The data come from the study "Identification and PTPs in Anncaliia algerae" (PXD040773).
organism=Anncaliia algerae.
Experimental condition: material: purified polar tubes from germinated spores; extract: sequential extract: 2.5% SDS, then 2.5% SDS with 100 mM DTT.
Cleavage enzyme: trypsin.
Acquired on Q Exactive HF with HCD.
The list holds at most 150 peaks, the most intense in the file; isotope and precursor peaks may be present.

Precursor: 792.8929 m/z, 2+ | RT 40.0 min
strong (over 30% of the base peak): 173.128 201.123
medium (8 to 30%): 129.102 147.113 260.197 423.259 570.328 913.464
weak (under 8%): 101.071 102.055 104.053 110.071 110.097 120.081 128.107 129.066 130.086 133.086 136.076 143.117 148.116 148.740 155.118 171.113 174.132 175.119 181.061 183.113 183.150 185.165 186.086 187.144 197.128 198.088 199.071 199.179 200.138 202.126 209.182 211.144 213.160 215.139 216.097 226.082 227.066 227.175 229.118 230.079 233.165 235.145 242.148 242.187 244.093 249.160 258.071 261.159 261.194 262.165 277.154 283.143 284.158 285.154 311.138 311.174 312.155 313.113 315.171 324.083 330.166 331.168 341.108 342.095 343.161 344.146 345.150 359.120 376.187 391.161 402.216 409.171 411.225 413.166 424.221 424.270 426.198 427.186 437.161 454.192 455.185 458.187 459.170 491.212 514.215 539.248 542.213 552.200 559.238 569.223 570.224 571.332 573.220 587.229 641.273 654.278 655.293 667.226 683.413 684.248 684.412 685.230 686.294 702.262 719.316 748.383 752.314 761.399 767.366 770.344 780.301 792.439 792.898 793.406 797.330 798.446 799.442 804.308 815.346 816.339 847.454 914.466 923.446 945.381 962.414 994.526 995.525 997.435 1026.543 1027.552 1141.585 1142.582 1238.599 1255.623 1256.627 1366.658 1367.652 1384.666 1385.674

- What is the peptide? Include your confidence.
  TVENDLDDLFYLK
P(correct): 99%
Could also be: none

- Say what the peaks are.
  102.055 E immonium, 120.081 F immonium, 129.102 y1-H2O+, 130.086 y1-NH3+, 136.076 Y immonium, 147.113 y1+, 148.116 y1+ isotope, 173.128 a2+, 174.132 a2+ isotope, 183.113 b2-H2O+, 201.123 b2+, 202.126 b2+ isotope, 216.097 EN-CO internal, 226.082 EN-H2O internal, 229.118 VE internal, 230.079 ND internal, 233.165 LF-CO internal, 242.187 y2-H2O+, 244.093 EN internal, 249.160 YL-CO internal, 260.197 y2+, 261.159 LF internal, 262.165 LF internal isotope, 277.154 YL internal, 283.143 FY-CO internal, 311.138 FY internal, 312.155 b3-H2O+, 330.166 b3+, 331.168 b3+ isotope, 341.108 END-H2O internal, 343.161 VEN internal, 344.146 DLD internal, 345.150 DLD internal isotope, 359.120 END internal, 376.187 DLF internal, 423.259 y3+, 424.221 LFY internal, 426.198 b4-H2O+, 427.186 b4-NH3+, 458.187 VEND internal, 459.170 DLDD internal, 491.212 DDLF internal, 539.248 DLFY internal, 542.213 b5-NH3+, 559.238 b5+, 570.328 y4+, 571.332 y4+ isotope, 655.293 b6-NH3+, 683.413 y5+, 684.412 y5+ isotope, 792.898 p++, 798.446 y6+, 913.464 y7+, 914.466 y7+ isotope, 1026.543 y8+, 1027.552 y8+ isotope, 1141.585 y9+, 1142.582 y9+ isotope, 1238.599 y10-NH3+, 1255.623 y10+, 1256.627 y10+ isotope, 1366.658 y11-H2O+, 1367.652 y11-H2O+ isotope, 1384.666 y11+, 1385.674 y11+ isotope